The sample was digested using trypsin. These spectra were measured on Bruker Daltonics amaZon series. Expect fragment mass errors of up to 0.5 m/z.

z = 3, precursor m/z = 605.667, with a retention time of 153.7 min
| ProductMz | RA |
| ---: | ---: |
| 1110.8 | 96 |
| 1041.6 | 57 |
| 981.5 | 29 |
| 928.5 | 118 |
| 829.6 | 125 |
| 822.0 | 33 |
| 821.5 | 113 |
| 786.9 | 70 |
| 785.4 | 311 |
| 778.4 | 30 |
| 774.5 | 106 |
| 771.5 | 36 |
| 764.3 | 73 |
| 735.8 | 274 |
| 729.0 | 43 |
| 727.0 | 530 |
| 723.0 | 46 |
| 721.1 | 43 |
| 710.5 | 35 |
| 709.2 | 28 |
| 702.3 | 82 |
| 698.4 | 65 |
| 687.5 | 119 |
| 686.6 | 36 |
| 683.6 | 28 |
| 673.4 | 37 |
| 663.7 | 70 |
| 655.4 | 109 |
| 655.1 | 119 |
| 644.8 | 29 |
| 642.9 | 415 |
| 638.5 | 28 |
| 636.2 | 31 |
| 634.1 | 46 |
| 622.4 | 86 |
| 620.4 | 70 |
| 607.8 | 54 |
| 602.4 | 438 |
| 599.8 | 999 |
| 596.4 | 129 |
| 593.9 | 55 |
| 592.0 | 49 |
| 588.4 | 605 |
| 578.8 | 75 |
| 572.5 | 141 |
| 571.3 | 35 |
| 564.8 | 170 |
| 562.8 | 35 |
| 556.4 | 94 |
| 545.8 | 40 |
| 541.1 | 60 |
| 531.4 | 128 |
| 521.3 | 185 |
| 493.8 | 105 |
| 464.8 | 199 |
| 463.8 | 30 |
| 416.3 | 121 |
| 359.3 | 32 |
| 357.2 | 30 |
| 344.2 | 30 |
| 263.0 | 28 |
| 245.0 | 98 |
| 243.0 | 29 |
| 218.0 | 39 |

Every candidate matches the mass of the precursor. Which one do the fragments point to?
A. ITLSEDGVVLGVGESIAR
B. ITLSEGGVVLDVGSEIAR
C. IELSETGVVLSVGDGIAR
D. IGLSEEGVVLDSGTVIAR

C = IELSETGVVLSVGDGIAR. b and y ions that find a matching peak: 3 for A, 4 for B, 17 for C and 6 for D.

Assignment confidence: 0.99
Fragment ions: 359.3 = y3; 416.3 = y4; 464.8 = b9^2+; 493.8 = y10^2+; 521.3 = b10^2+; 531.4 = y5; 564.8 = b11^2+; 588.4 = y6; 599.8 = p-H2O^3+; 622.4 = y13^2+; 642.9 = b13^2+; 655.4 = b6-H2O; 673.4 = b6; 687.5 = y7; 729.0 = b15^2+; 774.5 = y8; 785.4 = b16^2+; 786.9 = y16^2+; 829.6 = b8; 928.5 = b9; 1041.6 = b10; 1110.8 = b11-H2O